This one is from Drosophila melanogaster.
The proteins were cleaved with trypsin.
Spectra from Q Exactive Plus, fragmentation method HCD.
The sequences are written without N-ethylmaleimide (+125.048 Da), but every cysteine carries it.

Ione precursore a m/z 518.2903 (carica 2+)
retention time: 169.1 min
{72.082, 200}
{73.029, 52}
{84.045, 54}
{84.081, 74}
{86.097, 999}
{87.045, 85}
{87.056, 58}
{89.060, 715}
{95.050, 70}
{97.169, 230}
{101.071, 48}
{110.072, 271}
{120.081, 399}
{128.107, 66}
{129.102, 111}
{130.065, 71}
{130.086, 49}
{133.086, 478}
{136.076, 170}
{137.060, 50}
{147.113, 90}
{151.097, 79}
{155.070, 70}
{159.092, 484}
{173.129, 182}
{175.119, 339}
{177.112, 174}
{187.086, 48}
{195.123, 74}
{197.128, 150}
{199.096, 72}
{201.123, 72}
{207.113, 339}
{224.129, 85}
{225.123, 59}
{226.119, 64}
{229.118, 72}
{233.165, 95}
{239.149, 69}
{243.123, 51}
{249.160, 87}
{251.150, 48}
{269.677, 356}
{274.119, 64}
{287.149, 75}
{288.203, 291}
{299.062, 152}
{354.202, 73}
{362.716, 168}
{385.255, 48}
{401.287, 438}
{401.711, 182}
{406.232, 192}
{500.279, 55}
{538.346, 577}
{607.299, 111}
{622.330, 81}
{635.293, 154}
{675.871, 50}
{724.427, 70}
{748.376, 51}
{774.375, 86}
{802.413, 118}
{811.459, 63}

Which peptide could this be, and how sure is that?
[Gln->pyro-Glu]-QLSWHLLR
How sure: 0.99

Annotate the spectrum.
175.119	y1
288.203	y2
401.287	y3
538.346	y4
269.677	y4++
724.427	y5
362.716	y5++
811.459	y6
406.232	y6++
225.123	b2
635.293	b5
748.376	b6
354.202	y5-NH3++
207.113	b2-H2O
84.045	a1
197.128	a2
607.299	a5
173.129	int LS-CO
201.123	int LS
251.150	int HL
274.119	int SW
86.097	L/I immonium
101.071	Q immonium
110.072	H immonium
159.092	W immonium

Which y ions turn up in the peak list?
y1, y2, y3, y4, y5 and y6.

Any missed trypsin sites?
Count: 0.